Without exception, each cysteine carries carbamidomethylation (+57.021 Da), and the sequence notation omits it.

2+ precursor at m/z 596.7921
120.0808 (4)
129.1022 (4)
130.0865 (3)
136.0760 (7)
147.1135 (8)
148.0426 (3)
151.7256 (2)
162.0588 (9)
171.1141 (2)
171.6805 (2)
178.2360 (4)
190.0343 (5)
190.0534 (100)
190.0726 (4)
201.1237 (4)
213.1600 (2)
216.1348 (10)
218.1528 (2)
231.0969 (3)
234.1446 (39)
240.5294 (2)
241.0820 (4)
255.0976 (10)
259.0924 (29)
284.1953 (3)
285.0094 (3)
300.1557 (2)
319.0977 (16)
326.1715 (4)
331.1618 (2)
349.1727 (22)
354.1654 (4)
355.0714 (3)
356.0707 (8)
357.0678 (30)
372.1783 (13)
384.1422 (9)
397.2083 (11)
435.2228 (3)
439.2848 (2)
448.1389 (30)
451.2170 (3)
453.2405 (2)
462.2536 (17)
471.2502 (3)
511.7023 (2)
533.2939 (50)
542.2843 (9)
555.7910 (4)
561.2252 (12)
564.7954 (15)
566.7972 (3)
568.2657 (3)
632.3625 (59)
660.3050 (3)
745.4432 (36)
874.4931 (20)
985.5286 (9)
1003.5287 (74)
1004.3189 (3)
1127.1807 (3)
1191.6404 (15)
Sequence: (ac)-M(ox)EEIVALDSK
Estimated probability: 99%
Next best: nothing close
PTMs: acetylation on the N-terminus and oxidation on M1
Elemental formula: C50H85N11O20S
Calculated mass: 1191.5693 Da
Bond coverage: 9 of 9
Taxon: Trichoplusia ni
Precursor neutral mass: 1191.570 Da
Residues the ladder does not order: none
Marked peaks:
120.0808 (4) = ?
129.1022 (4) = y1-H2O
130.0865 (3) = y1-NH3
136.0760 (7) = ?
147.1135 (8) = y1
148.0426 (3) = ?
151.7256 (2) = ?
162.0588 (9) = a1
171.1141 (2) = VA internal
171.6805 (2) = ?
178.2360 (4) = ?
190.0343 (5) = ?
190.0534 (100) = b1
190.0726 (4) = ?
201.1237 (4) = ?
213.1600 (2) = IV internal
216.1348 (10) = y2-H2O
218.1528 (2) = ?
231.0969 (3) = EE-CO internal
234.1446 (39) = y2
240.5294 (2) = ?
241.0820 (4) = EE-H2O internal
255.0976 (10) = b2-CH4SO
259.0924 (29) = EE internal
284.1953 (3) = IVA internal
285.0094 (3) = ?
300.1557 (2) = ALD internal
319.0977 (16) = b2
326.1715 (4) = ?
331.1618 (2) = y3-H2O
349.1727 (22) = y3
354.1654 (4) = EEI-H2O internal
355.0714 (3) = ?
356.0707 (8) = ?
357.0678 (30) = ?
372.1783 (13) = EEI internal
384.1422 (9) = b3-CH4SO
397.2083 (11) = ?
435.2228 (3) = ?
439.2848 (2) = ?
448.1389 (30) = b3
451.2170 (3) = ?
453.2405 (2) = ?
462.2536 (17) = y4
471.2502 (3) = ?
511.7023 (2) = ?
533.2939 (50) = y5
542.2843 (9) = ?
555.7910 (4) = ?
561.2252 (12) = b4
564.7954 (15) = precursor-CH4SO²⁺
566.7972 (3) = ?
568.2657 (3) = ?
632.3625 (59) = y6
660.3050 (3) = ?
745.4432 (36) = y7
874.4931 (20) = y8
985.5286 (9) = y9-H2O
1003.5287 (74) = y9
1004.3189 (3) = ?
1127.1807 (3) = ?
1191.6404 (15) = ?

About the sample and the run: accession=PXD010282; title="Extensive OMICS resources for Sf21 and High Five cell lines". The study's record names Spodoptera frugiperda and Trichoplusia ni. Conditions of this sample: strain: High Five; material: cells; extract: tryptic peptides, high pH reversed-phase prefractionated; method: MaxQuant Andromeda peak list, HCD FTMS. Digest: trypsin. Where isotope peaks gave a fragment's charge, it was converted to its singly charged m/z.